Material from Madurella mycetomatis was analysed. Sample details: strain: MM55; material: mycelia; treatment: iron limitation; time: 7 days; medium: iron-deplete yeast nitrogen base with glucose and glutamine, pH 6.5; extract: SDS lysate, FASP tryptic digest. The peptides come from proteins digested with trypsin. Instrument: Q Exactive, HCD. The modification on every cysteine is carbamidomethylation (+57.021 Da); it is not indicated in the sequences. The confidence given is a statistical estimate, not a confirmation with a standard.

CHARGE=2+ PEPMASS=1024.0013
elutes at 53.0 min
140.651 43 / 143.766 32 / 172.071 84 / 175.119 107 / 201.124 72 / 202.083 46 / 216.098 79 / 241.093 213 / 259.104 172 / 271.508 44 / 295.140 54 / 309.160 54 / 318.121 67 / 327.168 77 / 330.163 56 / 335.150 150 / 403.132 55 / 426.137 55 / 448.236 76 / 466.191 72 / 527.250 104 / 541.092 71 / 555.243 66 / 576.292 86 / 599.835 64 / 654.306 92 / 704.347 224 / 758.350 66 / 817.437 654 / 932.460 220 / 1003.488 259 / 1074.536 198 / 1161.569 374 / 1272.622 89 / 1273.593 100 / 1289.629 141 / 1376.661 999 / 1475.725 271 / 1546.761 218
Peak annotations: {"175.12": "y1", "335.15": "y2", "448.24": "y3", "576.29": "y4", "704.35": "y5", "817.44": "y6", "932.46": "y7", "1003.49": "y8", "1074.54": "y9", "1161.57": "y10", "1289.63": "y11", "1376.66": "y12", "1475.73": "y13", "1546.76": "y14", "172.07": "b2", "259.10": "b3", "318.12": "y2-NH3", "241.09": "b3-H2O", "555.24": "b6-NH3", "654.31": "b7-NH3", "201.12": "internal SL", "202.08": "internal NS", "216.10": "internal SQ", "330.16": "internal SLE"}
Proposed peptide: GNSLEAVSQSAADIQQICR (near certain)
Modifications: only the fixed ones | Theoretical neutral mass: 2045.9800 Da | Precursor mass error: +3.9 ppm | Bond coverage: 16 of 18 | Protein: Large ribosomal subunit protein uL6 alpha-beta domain-containing protein (MMYC01_203019, A0A175W821) | Precursor neutral mass: 2045.988 Da